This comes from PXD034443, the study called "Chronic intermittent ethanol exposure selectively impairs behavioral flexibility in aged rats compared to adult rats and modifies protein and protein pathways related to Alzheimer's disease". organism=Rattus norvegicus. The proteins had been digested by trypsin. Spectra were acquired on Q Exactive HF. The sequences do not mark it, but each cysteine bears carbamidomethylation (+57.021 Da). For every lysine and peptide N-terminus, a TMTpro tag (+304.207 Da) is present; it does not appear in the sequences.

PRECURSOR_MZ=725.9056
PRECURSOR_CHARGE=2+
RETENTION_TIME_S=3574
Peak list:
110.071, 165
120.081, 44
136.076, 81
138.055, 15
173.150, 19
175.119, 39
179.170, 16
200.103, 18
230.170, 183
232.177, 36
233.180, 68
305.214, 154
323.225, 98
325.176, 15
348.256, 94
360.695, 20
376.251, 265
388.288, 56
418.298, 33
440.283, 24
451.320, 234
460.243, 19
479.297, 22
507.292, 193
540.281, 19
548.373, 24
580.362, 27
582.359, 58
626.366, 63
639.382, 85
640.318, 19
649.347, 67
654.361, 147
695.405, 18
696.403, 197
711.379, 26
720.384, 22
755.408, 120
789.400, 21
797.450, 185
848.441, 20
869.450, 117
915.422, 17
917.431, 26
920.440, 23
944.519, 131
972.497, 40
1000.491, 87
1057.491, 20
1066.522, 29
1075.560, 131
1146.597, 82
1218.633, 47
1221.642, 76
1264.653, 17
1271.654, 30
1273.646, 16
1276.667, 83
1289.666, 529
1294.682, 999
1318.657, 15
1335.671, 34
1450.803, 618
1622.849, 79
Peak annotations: 120.081 -> imm. F; 305.214 -> intact tag; 348.256 -> a1; 376.251 -> b1; 451.320 -> y1; 479.297 -> a2; 507.292 -> b2; 582.359 -> y2; 626.366 -> a3; 639.382 -> y3; 654.361 -> b3; 696.403 -> y4; 755.408 -> b4; 797.450 -> y5; 869.450 -> b6; 944.519 -> y6; 972.497 -> a7; 1000.491 -> b7; 1075.560 -> y7; 1450.803 -> prec
Peptide: AMFTGGMK [secure]
Modified residues: only the fixed ones; Elemental formula: C52[13C]14H109N11[15N]4O16S2; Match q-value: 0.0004; Measured neutral mass: 1449.797 Da; Stretches of unproven order: none